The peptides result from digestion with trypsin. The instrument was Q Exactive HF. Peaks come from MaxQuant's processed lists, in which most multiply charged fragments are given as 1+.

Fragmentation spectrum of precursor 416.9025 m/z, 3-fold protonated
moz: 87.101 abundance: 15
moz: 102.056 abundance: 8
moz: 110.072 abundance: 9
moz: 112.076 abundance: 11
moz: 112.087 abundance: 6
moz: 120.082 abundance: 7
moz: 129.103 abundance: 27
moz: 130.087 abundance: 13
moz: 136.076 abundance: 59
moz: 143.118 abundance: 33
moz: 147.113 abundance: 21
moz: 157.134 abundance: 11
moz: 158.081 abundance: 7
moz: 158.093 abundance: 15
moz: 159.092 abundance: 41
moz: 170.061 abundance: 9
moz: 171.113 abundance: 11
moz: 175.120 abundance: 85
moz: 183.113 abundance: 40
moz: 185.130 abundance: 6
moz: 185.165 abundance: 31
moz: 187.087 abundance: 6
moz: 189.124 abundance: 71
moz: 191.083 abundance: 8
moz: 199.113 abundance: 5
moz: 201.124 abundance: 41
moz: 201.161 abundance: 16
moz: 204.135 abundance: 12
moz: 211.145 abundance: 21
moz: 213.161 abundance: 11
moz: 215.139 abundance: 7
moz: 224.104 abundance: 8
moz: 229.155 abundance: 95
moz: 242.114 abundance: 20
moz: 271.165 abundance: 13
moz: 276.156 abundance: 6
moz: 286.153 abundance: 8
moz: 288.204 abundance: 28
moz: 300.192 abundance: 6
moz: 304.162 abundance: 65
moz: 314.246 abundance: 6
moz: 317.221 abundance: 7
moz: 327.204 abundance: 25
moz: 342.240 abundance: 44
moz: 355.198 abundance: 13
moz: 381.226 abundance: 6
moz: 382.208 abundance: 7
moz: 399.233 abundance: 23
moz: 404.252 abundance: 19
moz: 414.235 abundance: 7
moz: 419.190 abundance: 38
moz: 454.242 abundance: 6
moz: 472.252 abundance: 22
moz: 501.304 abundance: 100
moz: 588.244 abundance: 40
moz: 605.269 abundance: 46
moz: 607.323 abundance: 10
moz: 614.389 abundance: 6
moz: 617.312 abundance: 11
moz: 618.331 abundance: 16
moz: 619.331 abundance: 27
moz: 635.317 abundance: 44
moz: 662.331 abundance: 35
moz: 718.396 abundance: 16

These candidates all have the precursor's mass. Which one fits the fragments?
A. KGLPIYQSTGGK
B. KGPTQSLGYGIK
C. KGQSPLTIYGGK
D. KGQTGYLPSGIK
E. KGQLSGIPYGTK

The answer is D. Counting the matched b and y ions gives 2 for A, 2 for B, 2 for C, 7 for D and 1 for E.

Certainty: 0.99
Assigned peaks: 129.103: y1-H2O, 130.087: y1-NH3, 136.076: Imm-Y, 147.113: y1, 199.113: b4-H2O++, 224.104: internal PSG-H2O, 242.114: internal PSG, 300.192: y3-NH3, 317.221: y3, 355.198: y10+++, 404.252: y4, 454.242: b5-H2O, 472.252: b5, 501.304: y5, 607.323: a6, 614.389: y6, 617.312: b6-H2O, 635.317: b6